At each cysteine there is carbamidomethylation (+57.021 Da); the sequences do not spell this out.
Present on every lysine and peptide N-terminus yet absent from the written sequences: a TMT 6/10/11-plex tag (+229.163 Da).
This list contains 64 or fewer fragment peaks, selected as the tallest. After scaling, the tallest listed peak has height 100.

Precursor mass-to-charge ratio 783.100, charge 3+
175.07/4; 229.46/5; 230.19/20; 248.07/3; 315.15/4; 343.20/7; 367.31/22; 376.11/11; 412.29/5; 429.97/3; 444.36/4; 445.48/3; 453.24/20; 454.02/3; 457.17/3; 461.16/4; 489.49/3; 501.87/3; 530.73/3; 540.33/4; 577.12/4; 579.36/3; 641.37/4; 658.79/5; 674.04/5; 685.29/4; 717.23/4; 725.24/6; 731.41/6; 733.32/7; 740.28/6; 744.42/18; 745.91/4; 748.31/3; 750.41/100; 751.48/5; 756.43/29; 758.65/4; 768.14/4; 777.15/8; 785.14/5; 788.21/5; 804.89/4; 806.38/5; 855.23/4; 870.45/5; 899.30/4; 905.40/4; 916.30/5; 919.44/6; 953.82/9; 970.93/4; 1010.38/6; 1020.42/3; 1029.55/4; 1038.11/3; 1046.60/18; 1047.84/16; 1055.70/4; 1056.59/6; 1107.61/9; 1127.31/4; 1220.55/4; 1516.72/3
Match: LS[Phospho]QTFLQLSDGDKK
How sure: likely, 65%
Alternatives: LSQT[Phospho]FLQLSDGDKK, unlikely, 30%
From protein: Dedicator of cytokinesis protein 2 (DOCK2, Q92608)
Species: Homo sapiens
Neutral mass: 2346.278 Da
Labelled peaks for the first candidate:
y1 +K: 376.11
y2 +K: 733.32
y2++: 367.31
y4 +GD: 905.40
y4++: 453.24
y5 +D: 1020.42
y6 +S: 1107.61
y7 +L: 1220.55
y9++ +LQ: 731.41
y10++ +F: 804.89
y12++ +QT: 919.44
b1 +L: 343.20
y13-H3PO4++: 953.82
b2-H3PO4: 412.29
b3-H3PO4: 540.33
b4-H3PO4: 641.37
b5-H3PO4: 788.21
b7-H3PO4: 1029.55
b12-H3PO4: 1516.72
a1: 315.15
precursor-H2O+++: 777.15

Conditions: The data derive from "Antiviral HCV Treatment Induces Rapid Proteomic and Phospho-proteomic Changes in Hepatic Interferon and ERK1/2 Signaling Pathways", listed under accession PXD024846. The sample was taken from Homo sapiens. The sample: material: liver biopsy; clinical group: chronic hepatitis C virus infection; treatment: before and after direct-acting antiviral therapy mixed in TMT plex. Source instrument: Orbitrap Fusion. Fragment masses are of low resolution, good to about 0.5 m/z.